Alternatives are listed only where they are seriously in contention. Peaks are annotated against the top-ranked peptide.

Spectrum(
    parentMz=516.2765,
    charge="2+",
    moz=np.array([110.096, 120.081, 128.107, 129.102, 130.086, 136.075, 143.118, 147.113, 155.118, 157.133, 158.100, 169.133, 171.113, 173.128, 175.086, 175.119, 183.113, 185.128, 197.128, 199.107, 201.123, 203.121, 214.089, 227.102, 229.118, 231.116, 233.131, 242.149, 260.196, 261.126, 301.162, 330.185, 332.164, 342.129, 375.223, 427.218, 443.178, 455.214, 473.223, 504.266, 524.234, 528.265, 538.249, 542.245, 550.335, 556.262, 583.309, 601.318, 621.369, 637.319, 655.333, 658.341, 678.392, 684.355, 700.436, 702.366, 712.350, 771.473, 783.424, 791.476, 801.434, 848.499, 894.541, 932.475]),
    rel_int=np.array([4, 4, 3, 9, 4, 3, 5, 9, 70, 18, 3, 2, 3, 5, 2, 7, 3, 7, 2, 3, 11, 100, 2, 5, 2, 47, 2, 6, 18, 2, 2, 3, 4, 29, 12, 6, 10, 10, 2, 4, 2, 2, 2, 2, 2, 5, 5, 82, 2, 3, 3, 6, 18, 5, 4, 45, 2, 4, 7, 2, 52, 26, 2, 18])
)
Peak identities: 147.11 -> y1 +K; 260.20 -> y2 +L; 375.22 -> y3 +D; 504.27 -> y4 +E; 601.32 -> y5 +P; 301.16 -> y5^2+; 702.37 -> y6 +T; 801.43 -> y7 +V; 932.48 -> y8 +M; 231.12 -> b2 +VM; 330.19 -> b3 +V; 129.10 -> y1-H2O; 130.09 -> y1-NH3; 583.31 -> y5-H2O; 684.36 -> y6-H2O; 783.42 -> y7-H2O; 203.12 -> a2; 171.11 -> int(TP-CO); 173.13 -> int(VT-CO); 183.11 -> int(VT-H2O); 199.11 -> int(TP); 201.12 -> int(VT); 227.10 -> int(PE); 229.12 -> int(DL); 332.16 -> int(MVT); 342.13 -> int(PED); 427.22 -> int(VTPE); 443.18 -> int(TPED); 455.21 -> int(PEDL)
Leading candidate: VMVTPEDLK
Reliability: 99%
Mass error: +1.5 ppm
Backbone bonds with an ion: 8 of 8
Specificity: one end was not made by the enzyme
Order taken from the database: none

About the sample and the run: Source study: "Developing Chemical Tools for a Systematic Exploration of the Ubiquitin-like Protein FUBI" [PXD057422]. organism=Homo sapiens. Digested with trypsin. Instrument of acquisition: Orbitrap Exploris 480. Charge deconvolution was applied to those fragments whose charge was readable.